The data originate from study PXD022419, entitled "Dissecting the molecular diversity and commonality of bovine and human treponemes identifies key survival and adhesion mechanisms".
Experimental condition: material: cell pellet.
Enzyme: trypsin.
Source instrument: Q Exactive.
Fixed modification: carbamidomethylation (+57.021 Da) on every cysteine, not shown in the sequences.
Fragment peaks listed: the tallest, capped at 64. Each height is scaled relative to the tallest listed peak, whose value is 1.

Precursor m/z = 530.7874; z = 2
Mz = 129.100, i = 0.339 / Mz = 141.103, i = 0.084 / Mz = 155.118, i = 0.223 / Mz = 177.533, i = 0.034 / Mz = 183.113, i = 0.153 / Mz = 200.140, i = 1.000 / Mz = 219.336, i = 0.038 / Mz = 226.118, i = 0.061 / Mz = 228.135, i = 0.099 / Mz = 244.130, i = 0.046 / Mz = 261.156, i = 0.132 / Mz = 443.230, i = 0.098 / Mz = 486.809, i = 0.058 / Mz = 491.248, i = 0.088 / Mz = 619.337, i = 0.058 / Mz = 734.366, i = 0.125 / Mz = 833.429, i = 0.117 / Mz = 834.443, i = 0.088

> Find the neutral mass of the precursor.
By the relation M = (m/z − 1.00728) × 2, M is 1059.560 Da.

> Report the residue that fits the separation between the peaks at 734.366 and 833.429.
The spacing of 99.063 matches valine (V), whose residue mass is 99.068.

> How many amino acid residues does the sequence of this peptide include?
Residues: 9.

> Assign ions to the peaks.
y2 261.156 | y4 491.248 | y5 619.337 | y6 734.366 | y7 833.429 | b2 228.135 | y2-NH3 244.130 | a2 200.140

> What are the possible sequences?
NIVDKTENK (very strong)

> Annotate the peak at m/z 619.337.
m/z 619.337 is y5: the last 5 residues (KTENK), charge 1+.